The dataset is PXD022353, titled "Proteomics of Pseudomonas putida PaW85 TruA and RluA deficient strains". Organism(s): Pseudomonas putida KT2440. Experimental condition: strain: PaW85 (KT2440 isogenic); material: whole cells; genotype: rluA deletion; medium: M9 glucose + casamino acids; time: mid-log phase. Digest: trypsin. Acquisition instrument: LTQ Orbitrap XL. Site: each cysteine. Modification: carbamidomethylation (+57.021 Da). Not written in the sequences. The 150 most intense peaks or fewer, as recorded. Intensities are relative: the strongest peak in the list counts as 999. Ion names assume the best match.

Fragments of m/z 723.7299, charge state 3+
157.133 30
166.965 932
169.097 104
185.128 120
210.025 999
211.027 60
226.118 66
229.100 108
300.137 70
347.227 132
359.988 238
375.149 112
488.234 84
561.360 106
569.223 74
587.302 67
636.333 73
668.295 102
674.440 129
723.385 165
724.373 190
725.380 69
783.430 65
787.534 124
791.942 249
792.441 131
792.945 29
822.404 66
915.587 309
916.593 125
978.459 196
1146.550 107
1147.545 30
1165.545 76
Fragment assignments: 347.227 y_3 +SIK, 561.360 y_5 +TI, 674.440 y_6 +L, 787.534 y_7 +I, 915.587 y_8 +Q, 791.942 y_14 2+, 587.302 b_6, 783.430 y_14-NH3 2+, 169.097 b_2-H2O, 375.149 int SSEA, 668.295 int PQDNNV, 792.441 y_14 2+ M+1, 792.945 y_14 2+ M+2, 916.593 y_8 M+1
What it could be:
* VSSEALPQDNNVQILTISIK - fairly confident
Formula: C94H161N25O33
Monoisotopic mass: 2168.1689 Da
Explained intensity: 32%
Bond coverage: 6 of 19
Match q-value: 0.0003
Protein: Tol-Pal system protein TolR (tolR, Q88NI7)
Location: 48-67
Neutral mass: 2168.168 Da